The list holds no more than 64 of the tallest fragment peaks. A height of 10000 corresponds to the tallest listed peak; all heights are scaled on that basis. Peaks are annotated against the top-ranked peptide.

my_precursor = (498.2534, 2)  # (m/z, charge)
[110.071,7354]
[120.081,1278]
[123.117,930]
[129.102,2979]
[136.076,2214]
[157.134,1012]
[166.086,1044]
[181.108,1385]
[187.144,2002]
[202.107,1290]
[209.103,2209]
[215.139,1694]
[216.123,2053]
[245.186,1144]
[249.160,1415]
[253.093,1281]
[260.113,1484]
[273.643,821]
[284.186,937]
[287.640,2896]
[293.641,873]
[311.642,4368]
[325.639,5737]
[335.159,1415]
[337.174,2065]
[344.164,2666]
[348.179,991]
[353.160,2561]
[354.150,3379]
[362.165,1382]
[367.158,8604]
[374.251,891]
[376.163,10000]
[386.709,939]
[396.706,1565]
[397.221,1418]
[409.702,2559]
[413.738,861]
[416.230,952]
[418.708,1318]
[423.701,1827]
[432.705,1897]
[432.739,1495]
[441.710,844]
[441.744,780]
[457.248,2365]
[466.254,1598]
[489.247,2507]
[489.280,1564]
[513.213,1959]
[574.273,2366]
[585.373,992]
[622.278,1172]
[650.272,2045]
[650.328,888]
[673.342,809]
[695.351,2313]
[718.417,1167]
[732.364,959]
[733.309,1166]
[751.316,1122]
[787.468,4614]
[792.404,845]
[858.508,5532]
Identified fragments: 245.186 y2 +LL | 253.093 b2 +HD | 513.213 b4 +M[+15.9949]L | 650.272 b5 +H | 325.639 b5^2 | 751.316 b6 +T | 376.163 b6^2 | 432.705 b7^2 +L | 733.309 b6-18 | 367.158 b6-18^2 | 423.701 b7-18^2 | 622.278 a5 | 466.254 p-64^2 | 489.247 p-18^2 | 110.071 imm H
Top candidate: HDM[+15.9949]LHTLL
Reliability: near certain
Mods: oxidation on M3
Monoisotopic mass: 994.4906 Da
Matched intensity: 37%
Cleavages seen: 5 of 7
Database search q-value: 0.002
From protein: Ubiquinone biosynthesis protein COQ4 homolog, mitochondrial (COQ4, Q9Y3A0)
Protein positions: 163-170
Order not fixed by the main ion series: H1-D2, M3-L4

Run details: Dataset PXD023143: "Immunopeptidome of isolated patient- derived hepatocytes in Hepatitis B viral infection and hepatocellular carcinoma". Species of origin: Homo sapiens. The sample: extract: HLA-I bound peptides (immunoprecipitation). Peptides analyzed as is, no protease digest. Setup: Orbitrap Fusion Lumos, HCD.